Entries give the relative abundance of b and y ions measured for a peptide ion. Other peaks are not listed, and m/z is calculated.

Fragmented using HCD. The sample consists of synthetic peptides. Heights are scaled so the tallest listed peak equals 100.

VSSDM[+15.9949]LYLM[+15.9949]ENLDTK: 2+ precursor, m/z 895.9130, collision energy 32
147.113[14] y1
187.108[19] b2
248.160[61] y2
363.187[39] y3
389.167[14] b4
476.271[19] y4
536.202[12] b5
590.314[38] y5
649.286[19] b6
719.357[43] y6
812.349[7] b7
866.392[65] y7
925.434[5] b8
979.477[92] y8
1142.540[100] y9
1255.624[36] y10
1402.659[6] y11
1517.686[2] y12
1604.718[3] y13

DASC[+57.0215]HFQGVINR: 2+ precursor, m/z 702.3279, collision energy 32
175.119[36] y1
187.071[19] b2
289.162[16] y2
402.246[14] y3
452.174[6] b8(2+)
485.764[61] y8(2+)
501.314[10] y4
558.336[47] y5
565.780[28] y9(2+)
571.193[24] b5
609.296[31] y10(2+)
644.814[33] y11(2+)
686.394[76] y6
718.261[20] b6
833.463[100] y7
846.320[12] b7
970.522[46] y8
1002.410[12] b9
1130.552[8] y9
1217.584[10] y10

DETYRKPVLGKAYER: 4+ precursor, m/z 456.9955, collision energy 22
245.077[21] b2
269.635[12] y4(2+)
304.162[4] y2
344.866[20] y9(3+)
346.124[3] b3
397.196[3] b6(2+)
418.735[8] y7(2+)
429.907[4] b11(3+)
453.586[9] b12(3+)
467.225[13] y3
468.269[4] y8(2+)
493.953[16] y12(3+)
516.795[26] y9(2+)
527.635[100] y13(3+)
538.262[10] y4
550.954[2] b14(3+)
570.649[4] y14(3+)
580.309[3] b10(2+)
644.356[18] b11(2+)
723.378[2] y6
793.384[5] b6

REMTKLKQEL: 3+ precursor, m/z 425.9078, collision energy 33
132.102[85] y1
286.151[83] b2
315.695[3] y5(2+)
380.213[31] b6(2+)
389.203[51] y3
417.191[78] b3
444.260[35] b7(2+)
508.289[43] b8(2+)
517.298[40] y4
518.239[100] b4
572.811[42] b9(2+)
630.382[28] y5
646.334[80] b5
758.477[10] y6
759.418[39] b6
887.513[22] b7

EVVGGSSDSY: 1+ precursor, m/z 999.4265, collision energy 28
182.081[5] y1
229.118[37] b2
269.113[13] y2
328.187[15] b3
384.140[11] y3
385.208[7] b4
442.230[17] b5
471.172[11] y4
529.262[24] b6
558.204[14] y5
615.226[24] y6
616.294[8] b7
672.247[99] y7
731.321[31] b8
771.316[100] y8
818.353[22] b9
870.384[3] y9

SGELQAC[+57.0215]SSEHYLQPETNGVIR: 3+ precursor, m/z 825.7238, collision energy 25
145.061[7] b2
175.119[3] y1
274.103[41] b3
387.187[21] b4
443.243[35] y8(2+)
507.272[2] y9(2+)
515.246[14] b5
586.283[10] b6
593.743[3] b11(2+)
659.383[6] y6
675.275[10] b12(2+)
713.875[5] y12(2+)
731.817[10] b13(2+)
778.397[2] y13(2+)
795.846[29] b14(2+)
821.913[10] y14(2+)
865.429[19] y15(2+)
885.479[97] y8
945.444[52] y16(2+)
980.963[100] y17(2+)
1013.537[17] y9
1044.992[63] y18(2+)
1101.534[24] y19(2+)
1126.621[8] y10
1186.479[3] b11
1462.627[6] b13
1590.685[8] b14

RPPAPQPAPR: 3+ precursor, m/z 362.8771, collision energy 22
175.119[1] y1
176.111[1] b3(2+)
211.629[1] b4(2+)
220.634[9] y4(2+)
254.161[5] b2
260.156[6] b5(2+)
272.172[3] y2
324.185[9] b6(2+)
333.190[7] y6(2+)
343.209[2] y3
351.214[1] b3
372.711[1] b7(2+)
408.230[1] b8(2+)
417.235[1] y8(2+)
422.251[77] b4
440.262[100] y4
465.761[1] y9(2+)
519.304[2] b5
568.320[2] y5
647.362[6] b6
665.373[1] y6